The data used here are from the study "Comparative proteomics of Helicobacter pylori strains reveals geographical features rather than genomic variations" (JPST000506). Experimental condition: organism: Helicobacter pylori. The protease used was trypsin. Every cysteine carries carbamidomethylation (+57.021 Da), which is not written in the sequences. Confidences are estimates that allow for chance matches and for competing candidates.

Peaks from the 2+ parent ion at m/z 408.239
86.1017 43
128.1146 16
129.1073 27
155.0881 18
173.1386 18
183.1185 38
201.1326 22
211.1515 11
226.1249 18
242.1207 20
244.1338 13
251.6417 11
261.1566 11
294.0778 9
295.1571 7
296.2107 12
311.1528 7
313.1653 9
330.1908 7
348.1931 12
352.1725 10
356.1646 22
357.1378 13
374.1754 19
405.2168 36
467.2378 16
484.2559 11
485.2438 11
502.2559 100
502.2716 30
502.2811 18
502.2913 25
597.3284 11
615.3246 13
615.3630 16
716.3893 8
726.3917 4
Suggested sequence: VTIPGSNK
Certainty: secure, 99%
Matched intensity: 31% | Backbone bonds with an ion: 5 of 7 | Observed mass: 814.463 Da | Stretches of unproven order: T2-I3, N7-K8
Peak assignments: 502.2559 [y5], 405.2168 [y4], 244.1338 [y2-NH3], 348.1931 [y3], 485.2438 [y5-NH3], 261.1566 [y2], 484.2559 [y5-H2O], 597.3284 [y6-H2O], 716.3893 [y7]